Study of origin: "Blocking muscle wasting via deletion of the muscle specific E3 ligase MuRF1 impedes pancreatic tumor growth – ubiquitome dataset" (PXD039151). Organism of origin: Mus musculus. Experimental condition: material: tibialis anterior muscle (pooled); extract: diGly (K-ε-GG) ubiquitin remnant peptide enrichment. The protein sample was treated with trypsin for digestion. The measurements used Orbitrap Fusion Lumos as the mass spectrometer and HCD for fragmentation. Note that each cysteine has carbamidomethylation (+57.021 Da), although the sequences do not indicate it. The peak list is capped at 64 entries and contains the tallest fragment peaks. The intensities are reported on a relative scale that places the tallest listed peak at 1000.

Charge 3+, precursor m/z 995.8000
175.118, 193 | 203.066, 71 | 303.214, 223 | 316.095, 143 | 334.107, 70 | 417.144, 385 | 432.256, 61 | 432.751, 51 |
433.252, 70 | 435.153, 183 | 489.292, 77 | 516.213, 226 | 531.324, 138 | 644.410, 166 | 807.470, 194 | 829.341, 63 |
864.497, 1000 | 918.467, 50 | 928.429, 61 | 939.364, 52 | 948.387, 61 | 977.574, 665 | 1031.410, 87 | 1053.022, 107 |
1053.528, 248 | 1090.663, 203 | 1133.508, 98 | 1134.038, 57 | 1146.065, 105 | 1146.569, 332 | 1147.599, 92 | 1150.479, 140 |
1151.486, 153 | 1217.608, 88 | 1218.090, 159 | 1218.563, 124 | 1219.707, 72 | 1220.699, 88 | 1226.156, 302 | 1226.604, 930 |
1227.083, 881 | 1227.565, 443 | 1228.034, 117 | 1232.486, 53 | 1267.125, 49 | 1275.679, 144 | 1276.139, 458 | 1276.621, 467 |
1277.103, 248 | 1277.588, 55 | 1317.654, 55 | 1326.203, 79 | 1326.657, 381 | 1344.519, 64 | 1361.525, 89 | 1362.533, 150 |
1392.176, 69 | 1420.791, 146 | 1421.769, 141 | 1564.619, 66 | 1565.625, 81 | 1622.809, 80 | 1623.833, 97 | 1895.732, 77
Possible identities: unknown